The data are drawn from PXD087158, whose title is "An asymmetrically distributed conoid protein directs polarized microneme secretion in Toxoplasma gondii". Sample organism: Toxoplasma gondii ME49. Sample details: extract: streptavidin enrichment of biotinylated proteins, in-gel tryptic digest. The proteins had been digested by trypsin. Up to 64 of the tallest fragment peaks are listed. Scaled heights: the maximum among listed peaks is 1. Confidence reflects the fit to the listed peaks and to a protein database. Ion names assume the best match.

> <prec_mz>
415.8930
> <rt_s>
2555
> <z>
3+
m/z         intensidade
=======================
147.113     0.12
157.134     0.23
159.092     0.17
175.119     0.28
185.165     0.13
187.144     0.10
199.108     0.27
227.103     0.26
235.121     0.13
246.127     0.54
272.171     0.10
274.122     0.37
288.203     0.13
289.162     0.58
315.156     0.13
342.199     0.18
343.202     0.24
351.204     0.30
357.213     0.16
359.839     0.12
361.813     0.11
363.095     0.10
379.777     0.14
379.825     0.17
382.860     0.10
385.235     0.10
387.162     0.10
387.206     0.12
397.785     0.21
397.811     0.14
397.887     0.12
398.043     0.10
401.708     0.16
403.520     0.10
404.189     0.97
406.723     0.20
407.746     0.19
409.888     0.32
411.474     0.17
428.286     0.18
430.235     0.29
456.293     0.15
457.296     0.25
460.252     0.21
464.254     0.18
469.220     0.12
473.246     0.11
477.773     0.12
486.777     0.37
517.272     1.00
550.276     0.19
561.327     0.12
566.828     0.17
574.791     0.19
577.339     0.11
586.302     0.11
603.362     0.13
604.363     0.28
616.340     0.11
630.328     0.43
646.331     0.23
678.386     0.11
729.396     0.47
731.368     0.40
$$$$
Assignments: 175.119 y1 | 289.162 y2 | 404.189 y3 | 517.272 y4 | 616.340 y5 | 731.368 y6 | 430.235 y7 2+ | 486.777 y8 2+ | 274.122 b2 | 387.206 b3 | 630.328 b5 | 729.396 b6 | 387.162 y3-NH3 | 477.773 y8-H2O 2+ | 246.127 a2 | 409.888 prec-H2O 3+ | 357.213 int LKD
Call: C[Carbamidomethyl]LLKDVLDNR
Confidence in the match: very strong
PTMs: carbamidomethylation on C1; Error: +2.0 ppm; Cleavages seen: 8 of 9; Organism: Toxoplasma gondii; Measured neutral mass: 1244.657 Da